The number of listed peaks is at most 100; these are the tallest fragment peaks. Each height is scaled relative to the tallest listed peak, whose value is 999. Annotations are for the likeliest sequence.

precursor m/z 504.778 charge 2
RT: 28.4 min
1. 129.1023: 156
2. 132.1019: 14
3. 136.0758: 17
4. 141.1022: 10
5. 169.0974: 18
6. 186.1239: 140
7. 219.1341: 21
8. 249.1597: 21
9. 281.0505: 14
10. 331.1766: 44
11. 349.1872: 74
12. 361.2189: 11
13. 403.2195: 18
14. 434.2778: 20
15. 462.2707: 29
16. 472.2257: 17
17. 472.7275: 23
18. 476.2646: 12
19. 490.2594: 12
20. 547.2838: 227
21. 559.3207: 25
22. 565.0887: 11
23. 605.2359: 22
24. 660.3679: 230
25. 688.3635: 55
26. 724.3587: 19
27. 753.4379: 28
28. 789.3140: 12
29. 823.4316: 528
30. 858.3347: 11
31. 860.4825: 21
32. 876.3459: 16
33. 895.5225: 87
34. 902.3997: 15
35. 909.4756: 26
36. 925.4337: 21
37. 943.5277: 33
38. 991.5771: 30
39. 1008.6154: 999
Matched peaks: 136.0758 is imm(Y), 169.0974 is b2-NH3+, 186.1239 is b2+, 331.1766 is b3-H2O+, 349.1872 is b3+, 361.2189 is y3+, 434.2778 is a4+, 462.2707 is b4+, 476.2646 is y8++, 490.2594 is y4+, 547.2838 is y5+, 660.3679 is y6+, 823.4316 is y7+
Likeliest peptide: GKYIGERSV
Assignment confidence: very strong
Modifications: none
Calculated mass: 1007.5400 Da
Protein match: Scavenger receptor cysteine-rich type 1 protein M160 (CD163L1, Q9NR16)
Position in protein: 952-960
Species: Homo sapiens
Stretches of unproven order: R7-V9
Looks chimeric with: DGM(+15.99)ERPSSL (2+, m/z 504.23): 132.1019 is y1+, 219.1341 is y2+, 403.2195 is y4+, 559.3207 is y5+, 605.2359 is b5+, 688.3635 is y6+, 876.3459 is b8+

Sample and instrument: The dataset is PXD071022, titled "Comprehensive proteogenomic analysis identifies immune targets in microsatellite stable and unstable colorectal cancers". Taxonomy: Homo sapiens. Experimental condition: material: primary tumor tissue (colon); clinical group: colorectal adenocarcinoma; extract: HLA class I peptides (W6/32 immunoprecipitation). The peptides were measured without protease digestion. Acquisition was done on Orbitrap Ascend.